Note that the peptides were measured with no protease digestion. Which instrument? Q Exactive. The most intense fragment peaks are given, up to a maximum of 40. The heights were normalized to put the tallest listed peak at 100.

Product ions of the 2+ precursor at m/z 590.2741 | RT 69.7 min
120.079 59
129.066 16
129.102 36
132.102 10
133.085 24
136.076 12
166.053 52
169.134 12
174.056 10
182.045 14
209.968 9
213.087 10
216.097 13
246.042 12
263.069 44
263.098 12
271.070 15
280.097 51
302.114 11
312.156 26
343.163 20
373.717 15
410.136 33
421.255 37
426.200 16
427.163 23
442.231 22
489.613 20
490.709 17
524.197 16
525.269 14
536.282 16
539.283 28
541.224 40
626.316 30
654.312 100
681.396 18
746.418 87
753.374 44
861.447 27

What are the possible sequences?
DPVDNIVFNM[Oxidation]
Conf.: 95%
Close rivals: none found

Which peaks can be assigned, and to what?
b6	654.31
immonium F	120.08
y1	166.05
y2	280.10
b7	753.37
y2-NH3	263.07
b5	541.22
y3-NH3	410.14
a6	626.32
int. PVDNI	539.28
b3	312.16
y3	427.16
int. VDNI	442.23
int. DNI	343.16
int. PVDN	426.20
b5-NH3	524.20
y2-CH4SO	216.10
b2	213.09